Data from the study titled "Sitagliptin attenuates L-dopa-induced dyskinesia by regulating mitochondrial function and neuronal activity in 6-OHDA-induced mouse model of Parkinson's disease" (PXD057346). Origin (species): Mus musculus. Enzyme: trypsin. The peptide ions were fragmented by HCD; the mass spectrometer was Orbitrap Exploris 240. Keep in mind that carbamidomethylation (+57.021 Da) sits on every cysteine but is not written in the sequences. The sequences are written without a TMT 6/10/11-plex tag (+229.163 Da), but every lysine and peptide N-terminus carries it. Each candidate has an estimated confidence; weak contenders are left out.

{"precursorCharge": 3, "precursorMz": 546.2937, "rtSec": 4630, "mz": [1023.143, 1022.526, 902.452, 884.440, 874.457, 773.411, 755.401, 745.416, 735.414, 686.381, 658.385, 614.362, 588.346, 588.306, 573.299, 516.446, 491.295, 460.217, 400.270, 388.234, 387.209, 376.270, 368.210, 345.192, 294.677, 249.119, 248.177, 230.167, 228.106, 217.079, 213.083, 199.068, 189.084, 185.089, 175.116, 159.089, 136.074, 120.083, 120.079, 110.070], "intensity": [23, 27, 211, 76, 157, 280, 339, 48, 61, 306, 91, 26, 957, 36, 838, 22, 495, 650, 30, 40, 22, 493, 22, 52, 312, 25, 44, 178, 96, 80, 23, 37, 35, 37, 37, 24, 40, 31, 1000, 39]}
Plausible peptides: {"DDLLSEFPDK": 0.50, "DDLISEFPDK": 0.50}
Identified fragments (first sequence): 120.079: imm(F); 588.346: y3; 573.299: b3; 460.217: b2; 491.295: y2; 376.270: y1; 755.401: b5-H2O; 294.677: y3++; 686.381: b4; 773.411: b5; 902.452: b6; 230.167: cleaved tag; 874.457: a6; 658.385: a4; 217.079: internal SE; 884.440: b6-H2O; 735.414: y4; 345.192: b1; 745.416: a5; 185.089: internal PD-CO; 199.068: internal SE-H2O; 189.084: internal SE-CO; 213.083: internal PD; 368.210: y4++